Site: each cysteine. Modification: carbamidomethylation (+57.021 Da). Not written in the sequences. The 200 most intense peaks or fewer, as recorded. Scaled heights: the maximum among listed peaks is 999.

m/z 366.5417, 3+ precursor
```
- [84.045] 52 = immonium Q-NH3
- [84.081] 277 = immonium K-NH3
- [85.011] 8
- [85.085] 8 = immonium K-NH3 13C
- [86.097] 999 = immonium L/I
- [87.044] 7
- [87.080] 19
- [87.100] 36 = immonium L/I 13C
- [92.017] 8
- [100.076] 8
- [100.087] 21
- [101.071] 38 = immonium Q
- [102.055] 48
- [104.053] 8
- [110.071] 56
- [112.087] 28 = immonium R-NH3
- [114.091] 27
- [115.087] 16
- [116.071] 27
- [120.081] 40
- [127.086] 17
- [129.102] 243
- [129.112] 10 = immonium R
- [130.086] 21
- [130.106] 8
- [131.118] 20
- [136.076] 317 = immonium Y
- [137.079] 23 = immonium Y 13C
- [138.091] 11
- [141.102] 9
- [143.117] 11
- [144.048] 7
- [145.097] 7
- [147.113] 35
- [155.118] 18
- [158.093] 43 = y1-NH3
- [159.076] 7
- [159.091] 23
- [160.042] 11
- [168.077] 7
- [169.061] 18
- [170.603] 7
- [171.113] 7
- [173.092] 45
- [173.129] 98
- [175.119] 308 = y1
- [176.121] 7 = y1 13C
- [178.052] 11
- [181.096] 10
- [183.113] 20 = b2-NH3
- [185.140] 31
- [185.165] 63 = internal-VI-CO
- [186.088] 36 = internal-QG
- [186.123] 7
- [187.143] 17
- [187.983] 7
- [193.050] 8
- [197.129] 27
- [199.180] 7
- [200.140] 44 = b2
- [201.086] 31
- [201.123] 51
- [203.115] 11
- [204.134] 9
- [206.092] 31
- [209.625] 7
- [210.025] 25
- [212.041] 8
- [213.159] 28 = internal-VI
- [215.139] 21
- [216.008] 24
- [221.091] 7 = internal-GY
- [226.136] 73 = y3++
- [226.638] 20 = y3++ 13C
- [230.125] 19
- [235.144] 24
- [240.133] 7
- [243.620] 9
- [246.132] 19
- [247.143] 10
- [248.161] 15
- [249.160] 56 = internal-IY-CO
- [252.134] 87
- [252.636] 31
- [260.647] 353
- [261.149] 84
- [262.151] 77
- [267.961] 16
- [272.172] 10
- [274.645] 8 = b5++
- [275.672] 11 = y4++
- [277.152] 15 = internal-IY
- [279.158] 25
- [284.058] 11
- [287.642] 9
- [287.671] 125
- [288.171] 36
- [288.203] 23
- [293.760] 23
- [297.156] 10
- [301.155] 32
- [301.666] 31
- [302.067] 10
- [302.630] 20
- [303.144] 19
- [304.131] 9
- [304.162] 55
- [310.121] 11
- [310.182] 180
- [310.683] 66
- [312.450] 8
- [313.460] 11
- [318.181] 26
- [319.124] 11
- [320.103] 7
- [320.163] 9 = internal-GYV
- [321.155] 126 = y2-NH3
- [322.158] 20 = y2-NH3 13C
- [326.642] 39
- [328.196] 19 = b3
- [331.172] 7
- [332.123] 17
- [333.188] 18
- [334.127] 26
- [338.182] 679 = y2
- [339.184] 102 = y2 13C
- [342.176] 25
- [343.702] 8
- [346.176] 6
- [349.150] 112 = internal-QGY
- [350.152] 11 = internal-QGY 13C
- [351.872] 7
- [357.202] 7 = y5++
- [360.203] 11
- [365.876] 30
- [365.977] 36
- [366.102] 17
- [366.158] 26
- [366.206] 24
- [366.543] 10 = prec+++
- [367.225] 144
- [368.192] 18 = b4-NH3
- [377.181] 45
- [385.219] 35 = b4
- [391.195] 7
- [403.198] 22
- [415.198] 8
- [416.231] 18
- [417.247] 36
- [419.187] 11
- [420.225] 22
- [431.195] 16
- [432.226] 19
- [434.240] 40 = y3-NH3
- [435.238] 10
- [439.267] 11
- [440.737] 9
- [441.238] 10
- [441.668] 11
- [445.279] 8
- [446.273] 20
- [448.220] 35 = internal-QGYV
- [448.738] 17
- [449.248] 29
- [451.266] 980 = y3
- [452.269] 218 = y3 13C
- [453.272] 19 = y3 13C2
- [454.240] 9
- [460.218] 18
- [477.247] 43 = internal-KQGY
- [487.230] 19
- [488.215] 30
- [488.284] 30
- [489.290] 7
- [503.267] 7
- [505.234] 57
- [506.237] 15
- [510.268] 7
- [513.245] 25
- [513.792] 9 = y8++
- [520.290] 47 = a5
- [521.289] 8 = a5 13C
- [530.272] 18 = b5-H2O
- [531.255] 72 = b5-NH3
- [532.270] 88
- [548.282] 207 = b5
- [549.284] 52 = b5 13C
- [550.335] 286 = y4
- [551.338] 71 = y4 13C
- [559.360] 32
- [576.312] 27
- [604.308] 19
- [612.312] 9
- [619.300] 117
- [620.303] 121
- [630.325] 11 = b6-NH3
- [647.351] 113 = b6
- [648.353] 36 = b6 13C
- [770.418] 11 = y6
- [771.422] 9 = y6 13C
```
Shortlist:
1. AKQGYVIYR [99%]
Formula: C51H80N14O13 | Precursor error: +0.3 ppm | Explained intensity: 59% | Bonds covered: 8 of 8 | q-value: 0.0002

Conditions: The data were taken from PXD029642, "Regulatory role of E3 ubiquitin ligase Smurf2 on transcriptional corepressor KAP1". Derived from Homo sapiens. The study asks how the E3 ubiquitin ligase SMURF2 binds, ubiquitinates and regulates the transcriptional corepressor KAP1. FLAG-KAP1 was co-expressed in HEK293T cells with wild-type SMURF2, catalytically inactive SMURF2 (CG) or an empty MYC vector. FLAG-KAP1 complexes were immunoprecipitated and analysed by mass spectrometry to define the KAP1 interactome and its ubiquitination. Conditions of this sample: strain: HEK293T; material: cells; genotype: FLAG-KAP1 overexpression. The proteins had been digested by trypsin. Instrument: Q Exactive (fragmentation by HCD).